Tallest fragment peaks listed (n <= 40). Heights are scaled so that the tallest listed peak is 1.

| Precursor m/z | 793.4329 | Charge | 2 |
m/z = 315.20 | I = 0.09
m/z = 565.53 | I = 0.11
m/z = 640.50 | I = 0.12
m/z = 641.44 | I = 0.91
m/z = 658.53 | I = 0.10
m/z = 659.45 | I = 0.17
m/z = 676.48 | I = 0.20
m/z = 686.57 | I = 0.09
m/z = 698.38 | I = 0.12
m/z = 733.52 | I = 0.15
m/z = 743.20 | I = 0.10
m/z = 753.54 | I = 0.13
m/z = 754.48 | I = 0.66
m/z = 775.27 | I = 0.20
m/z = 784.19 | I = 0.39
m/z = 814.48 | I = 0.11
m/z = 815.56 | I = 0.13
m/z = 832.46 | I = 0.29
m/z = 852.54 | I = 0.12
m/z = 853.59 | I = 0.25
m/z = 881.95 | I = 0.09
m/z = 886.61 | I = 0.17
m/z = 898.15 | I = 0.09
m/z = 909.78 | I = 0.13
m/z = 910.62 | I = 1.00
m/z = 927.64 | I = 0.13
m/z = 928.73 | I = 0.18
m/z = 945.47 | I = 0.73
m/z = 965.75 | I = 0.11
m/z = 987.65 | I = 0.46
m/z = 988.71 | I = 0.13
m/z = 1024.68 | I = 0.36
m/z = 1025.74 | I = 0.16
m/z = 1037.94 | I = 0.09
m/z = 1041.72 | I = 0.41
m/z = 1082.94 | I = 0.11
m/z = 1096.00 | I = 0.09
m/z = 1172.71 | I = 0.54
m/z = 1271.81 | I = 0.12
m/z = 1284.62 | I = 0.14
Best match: SNLVMMGVLPLEFK[Label:13C(6)15N(2)]
Probability correct: 99%
Mass error: +0.8 ppm
Intensity explained: 68%
Cleavages seen: 8 of 13
Protein: Aconitate hydratase A (acnA, P63433)
Protein positions: 813-826
Organism: Staphylococcus aureus
Observed mass: 1584.851 Da
Residues whose order the peaks leave open: S1-L3, P10-E12, F13-K14
Fragment ions:
641.44 → y5
754.48 → y6
853.59 → y7
910.62 → y8
1041.72 → y9
1172.71 → y10
1271.81 → y11
315.20 → b3
676.48 → b6
733.52 → b7
832.46 → b8
945.47 → b9
1284.62 → b12
659.45 → b6-NH3
814.48 → b8-H2O
1024.68 → b10-H2O or y9-NH3
784.19 → parent-H2O^2

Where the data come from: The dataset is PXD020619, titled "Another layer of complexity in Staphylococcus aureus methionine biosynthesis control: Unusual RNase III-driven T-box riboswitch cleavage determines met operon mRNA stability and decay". The origin of the sample is Staphylococcus aureus subsp. aureus str. Newman. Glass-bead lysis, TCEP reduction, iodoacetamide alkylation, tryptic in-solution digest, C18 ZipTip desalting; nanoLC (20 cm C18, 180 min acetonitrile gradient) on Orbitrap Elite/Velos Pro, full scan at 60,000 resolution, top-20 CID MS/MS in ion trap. Digest: trypsin. Fragmentation used: CID. Low-resolution MS/MS; allow 0.5 m/z on fragment masses.